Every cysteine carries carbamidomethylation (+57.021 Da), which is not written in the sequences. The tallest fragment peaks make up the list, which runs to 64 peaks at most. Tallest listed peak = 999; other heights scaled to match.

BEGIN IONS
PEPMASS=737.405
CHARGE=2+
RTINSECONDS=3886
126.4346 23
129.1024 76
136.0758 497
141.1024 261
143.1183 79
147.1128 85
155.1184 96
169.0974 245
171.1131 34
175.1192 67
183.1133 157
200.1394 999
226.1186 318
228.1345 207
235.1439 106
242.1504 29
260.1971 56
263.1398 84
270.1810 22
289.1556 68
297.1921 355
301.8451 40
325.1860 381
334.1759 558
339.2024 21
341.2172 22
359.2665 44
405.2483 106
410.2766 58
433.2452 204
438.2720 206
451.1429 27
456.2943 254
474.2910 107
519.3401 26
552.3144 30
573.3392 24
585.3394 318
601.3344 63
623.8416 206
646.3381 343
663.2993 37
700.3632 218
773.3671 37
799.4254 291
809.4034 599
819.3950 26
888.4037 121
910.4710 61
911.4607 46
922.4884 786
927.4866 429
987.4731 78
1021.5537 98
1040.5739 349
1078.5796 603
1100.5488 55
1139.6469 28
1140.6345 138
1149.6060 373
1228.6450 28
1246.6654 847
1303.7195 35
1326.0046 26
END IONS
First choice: NLPAGVLYGDDVLK (0.99)
Modified residues: none | Calculated mass: 1472.7875 Da | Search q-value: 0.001 | Protein match: Fructose-bisphosphate aldolase (SMACR_08213, A0A8S8ZDL3) | Location: 8-21 | Residues the ladder does not order: N1-L2, G9-D10
Matched peaks: y1-H2O = 129.1024, immonium Y = 136.0758, internal PA-CO = 141.1024, y1 = 147.1128, internal PA = 169.0974, a2 = 200.1394, internal PAG = 226.1186, b2 = 228.1345, y2 = 260.1971, internal GVL = 270.1810, a3 = 297.1921, b3 = 325.1860, internal LYG = 334.1759, internal LPAG = 339.2024, internal AGVL = 341.2172, y3 = 359.2665, internal GVLY = 433.2452, internal PAGVL = 438.2720, internal YGDD = 451.1429, y4 = 474.2910, b6 = 552.3144, internal PAGVLY = 601.3344, y12 2+ = 623.8416, y6 = 646.3381, y7 = 809.4034, y8 = 922.4884, y9 = 1021.5537, y10 = 1078.5796, y11 = 1149.6060, y12-H2O = 1228.6450, y12 = 1246.6654

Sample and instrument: The sample comes from Sordaria macrospora. Conditions of this sample: strain: R19027 (wild type); genotype: wild type; genome: PRJNA391581; material: mycelium; time: 7 days; medium: BMM liquid medium; method: trypsin digestion, pH 8. Digestion was done with trypsin.